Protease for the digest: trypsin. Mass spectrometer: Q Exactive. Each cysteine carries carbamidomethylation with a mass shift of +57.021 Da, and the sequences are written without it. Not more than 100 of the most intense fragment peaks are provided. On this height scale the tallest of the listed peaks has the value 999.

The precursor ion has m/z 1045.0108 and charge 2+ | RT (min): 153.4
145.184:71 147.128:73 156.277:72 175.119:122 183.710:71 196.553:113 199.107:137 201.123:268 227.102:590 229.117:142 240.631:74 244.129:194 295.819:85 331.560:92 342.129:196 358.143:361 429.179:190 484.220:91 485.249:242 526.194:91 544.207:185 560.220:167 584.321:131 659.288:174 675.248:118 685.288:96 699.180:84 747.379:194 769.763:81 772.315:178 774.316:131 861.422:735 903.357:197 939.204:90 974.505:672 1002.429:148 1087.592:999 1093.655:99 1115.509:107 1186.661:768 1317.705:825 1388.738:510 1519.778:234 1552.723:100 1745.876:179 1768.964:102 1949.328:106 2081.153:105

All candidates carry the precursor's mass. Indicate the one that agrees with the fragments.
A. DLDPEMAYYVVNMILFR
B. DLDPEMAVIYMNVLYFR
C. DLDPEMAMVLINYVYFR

C, peptide DLDPEMAMVLINYVYFR. Matched b and y ions stand at 7 for A, 8 for B and 17 for C.

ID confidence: 99%
Annotated peaks: 175.12 is y1, 199.11 is int(PE-CO), 201.12 is a2, 227.10 is int(PE), 229.12 is b2, 342.13 is int(DPE), 358.14 is int(PEM), 429.18 is int(PEMA), 485.25 is y3, 560.22 is int(PEMAM), 584.32 is y4, 659.29 is int(PEMAMV), 747.38 is y5, 772.32 is b7, 861.42 is y6, 903.36 is b8, 974.51 is y7, 1002.43 is b9, 1087.59 is y8, 1115.51 is b10, 1186.66 is y9, 1317.71 is y10, 1388.74 is y11, 1519.78 is y12, 1745.88 is y14